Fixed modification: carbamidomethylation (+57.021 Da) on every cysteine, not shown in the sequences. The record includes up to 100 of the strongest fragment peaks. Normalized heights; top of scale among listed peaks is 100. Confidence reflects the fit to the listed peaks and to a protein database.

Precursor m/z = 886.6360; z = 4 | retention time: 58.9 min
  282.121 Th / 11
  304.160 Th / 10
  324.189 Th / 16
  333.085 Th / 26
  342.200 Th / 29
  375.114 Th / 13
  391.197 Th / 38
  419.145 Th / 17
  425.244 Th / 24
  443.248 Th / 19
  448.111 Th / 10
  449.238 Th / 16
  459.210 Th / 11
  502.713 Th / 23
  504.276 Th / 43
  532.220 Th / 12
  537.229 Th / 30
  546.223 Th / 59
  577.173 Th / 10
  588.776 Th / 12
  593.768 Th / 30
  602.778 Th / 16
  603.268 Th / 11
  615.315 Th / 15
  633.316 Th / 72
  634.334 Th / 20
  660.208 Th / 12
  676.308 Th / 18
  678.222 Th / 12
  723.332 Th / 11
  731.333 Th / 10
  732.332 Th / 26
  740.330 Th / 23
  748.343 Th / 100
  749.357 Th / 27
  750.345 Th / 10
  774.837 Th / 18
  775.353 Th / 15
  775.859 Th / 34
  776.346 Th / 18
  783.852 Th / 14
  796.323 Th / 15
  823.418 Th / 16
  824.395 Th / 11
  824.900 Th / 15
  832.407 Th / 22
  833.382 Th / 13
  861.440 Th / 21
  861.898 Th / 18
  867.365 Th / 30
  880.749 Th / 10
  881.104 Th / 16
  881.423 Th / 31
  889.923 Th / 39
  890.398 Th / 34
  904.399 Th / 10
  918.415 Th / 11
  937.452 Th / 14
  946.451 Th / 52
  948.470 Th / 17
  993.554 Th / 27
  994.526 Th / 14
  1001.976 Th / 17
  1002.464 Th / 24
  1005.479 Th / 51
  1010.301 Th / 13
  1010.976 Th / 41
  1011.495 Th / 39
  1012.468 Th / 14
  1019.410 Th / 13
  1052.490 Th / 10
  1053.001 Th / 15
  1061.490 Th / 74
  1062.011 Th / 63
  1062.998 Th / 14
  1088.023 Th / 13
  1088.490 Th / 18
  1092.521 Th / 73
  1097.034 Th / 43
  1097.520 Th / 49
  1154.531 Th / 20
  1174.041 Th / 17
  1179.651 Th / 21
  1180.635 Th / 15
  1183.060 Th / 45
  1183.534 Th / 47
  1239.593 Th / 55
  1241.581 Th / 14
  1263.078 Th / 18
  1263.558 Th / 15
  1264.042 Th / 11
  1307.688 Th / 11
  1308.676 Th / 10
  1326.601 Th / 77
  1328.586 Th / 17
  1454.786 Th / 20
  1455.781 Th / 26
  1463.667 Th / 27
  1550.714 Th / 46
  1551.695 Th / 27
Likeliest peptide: EVITSDDGSDCGDATELDISHSFSGSLDELSER
Chance of being right: 0.99
Modifications: only the fixed ones; Chemical formula: C143H223N39O64S; Calculated mass: 3542.5115 Da; Mass error: +1.0 ppm; Cleavages seen: 25 of 32; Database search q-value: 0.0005; Order taken from the database: E1-I3, S5-S9, E32-R33
Annotated peaks: {"304.160": "y2", "324.189": "b3-18", "333.085": "int DCG", "342.200": "b3", "375.114": "int SDDG", "391.197": "y3", "425.244": "b4-18", "443.248": "b4", "448.111": "int DCGD", "459.210": "int TELD", "504.276": "y4", "615.315": "y5-18", "633.316": "y5", "723.332": "y13-18^2", "731.333": "y6-17", "732.332": "y13^2", "748.343": "y6", "775.859": "y14^2", "832.407": "y15^2", "861.440": "y7", "889.923": "y16^2", "904.399": "b9", "937.452": "y17-18^2", "946.451": "y17^2", "948.470": "y8", "1001.976": "y18-18^2", "1002.464": "y18-17^2", "1005.479": "y9", "1010.976": "y18^2", "1019.410": "b10", "1052.490": "y19-18^2", "1053.001": "y19-17^2", "1061.490": "y19^2", "1088.023": "y20-18^2", "1088.490": "y20-17^2", "1092.521": "y10", "1097.034": "y20^2", "1154.531": "y21^2", "1174.041": "y22-18^2", "1183.060": "y22^2", "1239.593": "y11", "1263.078": "y23^2", "1326.601": "y12", "1463.667": "y13", "1550.714": "y14"}

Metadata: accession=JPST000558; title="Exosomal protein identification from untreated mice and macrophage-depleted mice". Sample: Mus musculus. Conditions of this sample: material: plasma-derived exosomes; treatment: untreated. Protease used: trypsin. Tandem mass spectra were obtained on Q Exactive.